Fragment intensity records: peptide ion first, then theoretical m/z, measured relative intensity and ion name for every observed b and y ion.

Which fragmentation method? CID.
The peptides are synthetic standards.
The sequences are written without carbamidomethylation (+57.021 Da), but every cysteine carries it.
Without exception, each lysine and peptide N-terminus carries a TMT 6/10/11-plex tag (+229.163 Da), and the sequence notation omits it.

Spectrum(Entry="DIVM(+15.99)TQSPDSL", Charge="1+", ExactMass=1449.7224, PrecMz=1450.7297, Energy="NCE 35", peak_mz=[458.281,518.246,557.350,704.385,747.352,805.433,894.387,933.491,993.456,1020.523,1106.540,1117.576,1232.603,1319.635], rel=[12,1,32,19,2,15,6,48,3,100,2,1,100,32], assignment=["b2+","y5+","b3+","b4+","y7+","b5+","y8+","b6+","y9+","b7+","y10+","b8+","b9+","b10+"])

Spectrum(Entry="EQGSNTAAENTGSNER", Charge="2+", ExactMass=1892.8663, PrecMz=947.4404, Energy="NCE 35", peak_mz=[304.162,359.213,418.204,487.271,505.237,544.293,562.258,631.325,632.282,663.306,675.798,745.368,768.338,777.349,846.415,906.391,917.453,977.428,988.490,1048.465,1117.532,1149.513,1231.575,1263.556,1332.623,1350.588,1389.644,1407.609,1476.676,1535.668,1590.719,1719.762], rel=[8,31,4,33,8,17,32,20,4,26,4,48,8,100,32,40,78,49,43,54,89,66,38,33,32,21,11,57,3,48,10,56], assignment=["y2+","b1+","y3+","b2+","y4+","b3+","y5+","b4+","y12++","y6+","y13++","b5+","y15++","y7+","b6+","y8+","b7+","y9+","b8+","y10+","b9+","y11+","b10+","y12+","b11+","y13+","b12+","y14+","b13+","y15+","b14+","b15+"])

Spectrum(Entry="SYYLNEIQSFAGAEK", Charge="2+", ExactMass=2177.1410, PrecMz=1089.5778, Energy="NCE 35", peak_mz=[317.202,376.276,480.266,505.318,576.355,633.377,643.329,704.414,756.413,851.482,870.456,938.514,999.498,1066.573,1112.583,1179.657,1240.641,1308.700,1327.673,1422.743,1474.742,1535.827,1545.779,1602.800,1673.837,1698.890,1802.880,1861.953], rel=[3,30,25,20,10,48,60,47,43,30,40,66,100,61,51,55,53,26,21,48,10,27,26,7,10,16,17,8], assignment=["b1+","y1+","b2+","y2+","y3+","y4+","b3+","y5+","b4+","y6+","b5+","y7+","b6+","y8+","b7+","y9+","b8+","y10+","b9+","y11+","b10+","y12+","b11+","b12+","b13+","y13+","b14+","y14+"])

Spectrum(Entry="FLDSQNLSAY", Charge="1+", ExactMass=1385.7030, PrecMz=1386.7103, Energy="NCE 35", peak_mz=[490.323,605.350,692.382,820.440,934.483,1047.567,1134.599,1205.636], rel=[9,78,12,27,76,100,78,72], assignment=["b2+","b3+","b4+","b5+","b6+","b7+","b8+","b9+"])

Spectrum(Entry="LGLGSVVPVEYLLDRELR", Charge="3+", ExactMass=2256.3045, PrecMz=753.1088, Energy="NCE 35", peak_mz=[287.177,288.203,343.254,344.690,400.276,401.233,417.246,513.360,539.306,570.381,573.347,657.413,701.888,756.482,801.458,844.473,855.550,872.983,921.040,929.525,958.036,985.562,1042.104,1051.671,1077.605,1180.714,1343.777,1402.769,1684.972,1687.938], rel=[28,27,5,1,6,2,4,7,16,4,7,14,9,10,2,3,29,16,12,6,30,100,23,33,1,5,3,1,10,1], assignment=["y4++","y2+","b1+","y5++","b2+","y6++","y3+","b3+","y8++","b4+","y4+","b5+","y11++","b6+","y6+","y14++","b7+","y15++","b15++","y16++","y17++","b16++","b17++","b9+","y8+","b10+","b11+","y11+","b14+","y14+"])

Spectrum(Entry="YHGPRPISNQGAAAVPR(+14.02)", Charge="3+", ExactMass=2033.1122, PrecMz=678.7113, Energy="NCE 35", peak_mz=[264.169,265.650,286.187,294.161,299.687,328.198,342.687,385.256,392.227,393.234,420.738,449.249,456.293,469.264,492.765,525.806,527.330,530.292,549.307,569.322,587.314,597.833,598.367,626.343,655.389,684.367,690.373,718.883,724.410,752.921,754.402,783.447,789.921,821.450,825.439,840.468,874.973,897.490,923.500,937.521,984.522,1050.605,1097.606,1194.659], rel=[1,2,10,3,2,1,3,5,3,27,10,2,9,4,2,8,13,36,5,6,25,11,15,13,41,4,9,19,21,71,22,16,26,100,100,5,50,37,24,2,22,1,5,28], assignment=["y5++","b2++","y2+","b3++","y6++","y7++","b4++","y3+","y8++","b1+","b5++","y9++","y4+","b6++","y10++","b7++","y5+","b2+","y11++","b8++","b3+","y12++","y6+","b9++","y7+","b4+","b10++","b11++","y14++","y15++","b12++","y8+","b13++","y16++","b14++","b5+","b15++","y9+","b16++","b6+","y10+","b7+","y11+","y12+"])

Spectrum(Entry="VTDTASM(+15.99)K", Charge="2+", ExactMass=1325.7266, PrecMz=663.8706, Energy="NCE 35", peak_mz=[329.239,376.276,391.718,430.286,449.231,499.755,523.311,545.313,610.343,646.361,681.380,717.398,782.428,804.430,897.455,951.465,998.503], rel=[25,17,1,11,1,4,7,100,36,39,6,12,70,7,10,7,35], assignment=["b1+","y1+","y5++","b2+","y6++","y7++","y2+","b3+","y3+","b4+","y4+","b5+","y5+","b6+","y6+","b7+","y7+"])

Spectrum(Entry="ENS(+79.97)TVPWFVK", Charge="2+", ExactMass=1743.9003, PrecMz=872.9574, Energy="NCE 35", peak_mz=[359.213,376.276,473.256,475.344,622.413,636.833,640.254,741.302,808.492,840.370,905.545,1004.613,1105.661,1123.502,1270.571,1272.659,1369.639,1386.702], rel=[5,26,8,11,10,1,3,4,10,63,100,11,24,2,4,4,8,2], assignment=["b1+","y1+","b2+","y2+","y3+","y8++","b3+","b4+","y4+","b5+","y5+","y6+","y7+","b7+","b8+","y8+","b9+","y9+"])

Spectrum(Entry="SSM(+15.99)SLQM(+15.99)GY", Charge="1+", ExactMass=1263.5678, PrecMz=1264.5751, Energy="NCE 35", peak_mz=[386.138,404.234,514.197,551.270,638.302,714.313,751.386,861.348,879.444,948.380,1026.480,1083.501], rel=[2,6,2,12,16,2,51,5,100,8,47,30], assignment=["y3+","b2+","y4+","b3+","b4+","y6+","b5+","y7+","b6+","y8+","b7+","b8+"])

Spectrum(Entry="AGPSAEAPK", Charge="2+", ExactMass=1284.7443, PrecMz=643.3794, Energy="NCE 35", peak_mz=[301.207,358.229,376.276,416.242,455.282,473.328,493.279,542.314,544.366,613.351,673.408,742.393,744.445,813.430,831.477,910.483,928.530,985.552], rel=[26,20,29,2,5,100,2,13,46,33,17,71,11,58,6,3,45,35], assignment=["b1+","b2+","y1+","y6++","b3+","y2+","y8++","b4+","y3+","b5+","y4+","b6+","y5+","b7+","y6+","b8+","y7+","y8+"])

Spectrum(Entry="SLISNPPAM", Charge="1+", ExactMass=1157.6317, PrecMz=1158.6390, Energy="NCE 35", peak_mz=[415.201,430.286,543.370,630.402,744.445,841.498,842.444,938.551,1009.588], rel=[7,10,19,17,100,15,2,1,18], assignment=["y4+","b2+","b3+","b4+","b5+","b6+","y8+","b7+","b8+"])

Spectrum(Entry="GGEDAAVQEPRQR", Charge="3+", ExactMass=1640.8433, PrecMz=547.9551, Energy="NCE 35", peak_mz=[175.119,230.143,278.669,303.178,407.220,456.754,473.256,492.273,527.791,556.331,585.305,588.283,659.320,670.344,678.337,685.374,730.357,734.373,813.433,829.425,957.484,1086.526], rel=[4,3,40,4,2,4,4,1,100,7,8,46,13,7,1,3,33,14,3,10,2,14], assignment=["y1+","y3++","y4++","y2+","y6++","y7++","b3+","y8++","y9++","y4+","y10++","b4+","b5+","b11++","y12++","y5+","b6+","b12++","y6+","b7+","b8+","b9+"])

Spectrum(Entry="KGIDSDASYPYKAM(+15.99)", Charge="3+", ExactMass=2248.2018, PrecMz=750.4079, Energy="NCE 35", peak_mz=[379.209,427.736,436.784,509.267,537.813,573.332,594.348,616.848,645.815,689.332,698.380,757.534,828.438,854.464,1007.067,1017.528,1042.585,1074.620,1104.560,1175.597,1232.689,1377.656,1395.752], rel=[4,21,71,7,100,18,4,46,7,50,54,4,7,64,4,7,4,4,4,11,7,11,7], assignment=["y4++","y5++","b4++","y6++","b6++","b7++","y3+","b8++","y9++","y10++","b9++","b3+","b11++","y5+","b12++","y6+","b13++","b6+","y7+","y8+","b8+","y10+","b9+"])